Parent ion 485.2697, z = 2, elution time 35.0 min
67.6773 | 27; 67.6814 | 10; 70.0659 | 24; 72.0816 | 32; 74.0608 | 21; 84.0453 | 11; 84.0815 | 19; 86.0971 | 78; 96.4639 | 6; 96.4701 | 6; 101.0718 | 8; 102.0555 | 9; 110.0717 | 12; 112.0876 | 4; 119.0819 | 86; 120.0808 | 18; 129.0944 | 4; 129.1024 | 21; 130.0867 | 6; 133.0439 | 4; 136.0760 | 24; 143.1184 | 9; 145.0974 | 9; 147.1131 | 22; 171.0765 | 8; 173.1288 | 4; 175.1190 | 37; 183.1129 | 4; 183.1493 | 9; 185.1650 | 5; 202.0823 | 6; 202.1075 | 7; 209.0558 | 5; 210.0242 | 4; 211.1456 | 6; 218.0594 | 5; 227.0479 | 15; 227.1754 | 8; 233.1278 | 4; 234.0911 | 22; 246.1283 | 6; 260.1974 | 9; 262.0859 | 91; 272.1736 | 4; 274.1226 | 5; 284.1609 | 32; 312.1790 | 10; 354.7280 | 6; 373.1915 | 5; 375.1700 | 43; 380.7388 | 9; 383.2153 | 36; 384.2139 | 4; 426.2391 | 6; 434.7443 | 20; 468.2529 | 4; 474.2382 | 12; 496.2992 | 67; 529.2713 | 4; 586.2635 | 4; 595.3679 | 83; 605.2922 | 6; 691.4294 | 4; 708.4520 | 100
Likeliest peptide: TC(+57.02)LVIAHR, 90%; alternatively TC(+57.02)IVIAHR, 10%
Modified residues: carbamidomethylation on C2
Molecular formula: C41H72N14O11S
Error: +2.3 ppm
Matched intensity: 59%
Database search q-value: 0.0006
Neutral mass: 968.525 Da
Residues the ladder does not order: none
Fragment ions for the first candidate:
y6	708.4520
b2	262.0859
y5	595.3679
immonium L/I	86.0971
y4	496.2992
b3	375.1700
y1	175.1190
y3	383.2153
immonium V	72.0816
a2	234.0911
a1	74.0608
y7++	434.7443
immonium H	110.0717
b4	474.2382
y2	312.1790
internal C(+57.02)L-CO	246.1283
y6++	354.7280
internal C(+57.02)LV	373.1915
internal C(+57.02)L	274.1226
immonium C(cam)	133.0439
y6-NH3	691.4294
immonium R-NH3	112.0876

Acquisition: Organisms in this study: Caenorhabditis briggsae and Pristionchus pacificus. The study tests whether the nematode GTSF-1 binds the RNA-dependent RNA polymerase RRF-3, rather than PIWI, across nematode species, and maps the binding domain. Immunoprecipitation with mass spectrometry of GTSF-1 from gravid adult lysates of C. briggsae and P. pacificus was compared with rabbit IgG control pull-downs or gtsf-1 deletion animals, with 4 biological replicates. The sample: material: whole animals (gravid adults); genotype: wild type; treatment: IgG control (rabbit IgG); time: adult; extract: immunoprecipitation. Enzyme: trypsin. Fragmentation: HCD; instrument: Q Exactive Plus.